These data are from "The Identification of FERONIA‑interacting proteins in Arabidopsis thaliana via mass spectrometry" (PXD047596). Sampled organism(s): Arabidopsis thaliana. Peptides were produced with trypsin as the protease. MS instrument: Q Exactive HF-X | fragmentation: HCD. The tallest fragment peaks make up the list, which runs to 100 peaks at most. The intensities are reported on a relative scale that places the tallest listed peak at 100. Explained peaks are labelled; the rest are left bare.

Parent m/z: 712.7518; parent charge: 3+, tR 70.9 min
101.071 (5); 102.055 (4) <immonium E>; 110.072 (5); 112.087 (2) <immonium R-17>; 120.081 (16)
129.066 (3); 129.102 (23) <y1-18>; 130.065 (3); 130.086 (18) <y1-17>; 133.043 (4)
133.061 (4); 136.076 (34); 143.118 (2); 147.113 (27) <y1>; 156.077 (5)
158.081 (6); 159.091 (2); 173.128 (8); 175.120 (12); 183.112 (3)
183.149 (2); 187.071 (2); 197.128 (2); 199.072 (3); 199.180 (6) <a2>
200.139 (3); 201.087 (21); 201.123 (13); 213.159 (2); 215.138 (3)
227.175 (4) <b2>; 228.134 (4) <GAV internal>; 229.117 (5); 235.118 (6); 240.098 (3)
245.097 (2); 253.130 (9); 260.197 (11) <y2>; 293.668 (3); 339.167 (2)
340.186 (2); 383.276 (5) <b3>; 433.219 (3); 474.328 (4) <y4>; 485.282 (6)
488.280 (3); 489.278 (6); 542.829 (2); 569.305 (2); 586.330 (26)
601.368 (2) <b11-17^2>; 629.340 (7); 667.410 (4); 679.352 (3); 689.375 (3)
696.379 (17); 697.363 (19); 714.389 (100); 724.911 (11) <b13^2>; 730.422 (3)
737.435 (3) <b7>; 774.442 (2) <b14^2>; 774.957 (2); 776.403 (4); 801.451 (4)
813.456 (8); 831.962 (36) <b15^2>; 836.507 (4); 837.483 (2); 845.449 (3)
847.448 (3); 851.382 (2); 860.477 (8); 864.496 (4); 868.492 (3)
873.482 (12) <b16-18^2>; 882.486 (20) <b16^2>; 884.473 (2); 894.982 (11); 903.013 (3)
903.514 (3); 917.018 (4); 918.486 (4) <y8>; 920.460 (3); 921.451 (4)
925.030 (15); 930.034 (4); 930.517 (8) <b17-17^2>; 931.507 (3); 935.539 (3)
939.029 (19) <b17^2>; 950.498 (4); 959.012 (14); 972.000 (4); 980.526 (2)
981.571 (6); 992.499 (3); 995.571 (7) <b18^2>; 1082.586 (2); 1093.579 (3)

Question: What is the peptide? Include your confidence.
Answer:
  ILRPEGAVIIRDDVDTLIK, probability 0.99

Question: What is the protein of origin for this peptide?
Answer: Probable methyltransferase PMT2 (At1g26850, B9DFI7), residues 555 to 573.

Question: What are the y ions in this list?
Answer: y1, y2, y4 and y8.